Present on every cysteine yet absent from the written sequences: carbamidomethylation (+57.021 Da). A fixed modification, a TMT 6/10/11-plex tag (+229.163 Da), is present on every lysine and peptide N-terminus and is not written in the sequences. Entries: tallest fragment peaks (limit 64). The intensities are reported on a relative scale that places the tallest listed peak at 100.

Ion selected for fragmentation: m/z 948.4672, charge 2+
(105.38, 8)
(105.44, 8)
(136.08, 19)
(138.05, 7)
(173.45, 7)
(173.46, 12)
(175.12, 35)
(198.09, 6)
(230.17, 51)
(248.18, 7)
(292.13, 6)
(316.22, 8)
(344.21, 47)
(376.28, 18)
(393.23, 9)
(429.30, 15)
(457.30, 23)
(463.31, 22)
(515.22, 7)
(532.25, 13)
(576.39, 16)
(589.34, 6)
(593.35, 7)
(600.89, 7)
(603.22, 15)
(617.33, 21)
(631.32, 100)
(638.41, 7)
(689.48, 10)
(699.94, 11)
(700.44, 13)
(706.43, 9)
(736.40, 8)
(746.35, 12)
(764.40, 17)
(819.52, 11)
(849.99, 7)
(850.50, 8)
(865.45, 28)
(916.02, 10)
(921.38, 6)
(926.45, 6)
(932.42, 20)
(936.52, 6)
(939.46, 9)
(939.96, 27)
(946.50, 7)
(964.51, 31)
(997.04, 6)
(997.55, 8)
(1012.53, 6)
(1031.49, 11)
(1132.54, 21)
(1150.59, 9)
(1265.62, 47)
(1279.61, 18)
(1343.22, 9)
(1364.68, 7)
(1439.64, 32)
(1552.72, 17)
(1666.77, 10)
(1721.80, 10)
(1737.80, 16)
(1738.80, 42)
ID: NICFTVWDVGGQDR, 0.99
PTMs: only the fixed ones
Chemical formula: C80[13C]4H127N22[15N]O25S
Calculated monoisotopic mass: 1894.9199 Da
Precursor mass error: -0.0 ppm
Bond coverage: 10 of 13
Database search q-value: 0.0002
Protein match: ADP-ribosylation factor 4 (ARF4, P18085)
Residues: 60-73
Protein's organism: Homo sapiens
Order not shown by the fragments: G10-D13
Ion assignments: 175.12 y_1; 230.17 whole tag; 316.22 a_1; 344.21 b_1; 429.30 a_2; 457.30 b_2; 515.22 y_5-NH3; 532.25 y_5; 589.34 a_3; 617.33 b_3; 631.32 y_6; 736.40 a_4; 746.35 y_7; 764.40 b_4; 865.45 b_5; 932.42 y_8; 936.52 a_6; 939.46 parent-H2O 2+; 939.96 parent-NH3 2+; 946.50 b_6-H2O; 964.51 b_6; 1031.49 y_9; 1132.54 y_10; 1150.59 b_7; 1265.62 b_8; 1279.61 y_11; 1364.68 b_9; 1439.64 y_12; 1552.72 y_13

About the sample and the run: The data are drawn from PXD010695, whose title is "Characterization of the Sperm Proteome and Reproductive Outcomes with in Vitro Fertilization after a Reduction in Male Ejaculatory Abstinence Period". Species of origin: Homo sapiens. Recorded for this sample: material: sperm from semen; clinical group: normal. The protease used was trypsin. Acquisition: HCD on Orbitrap Fusion.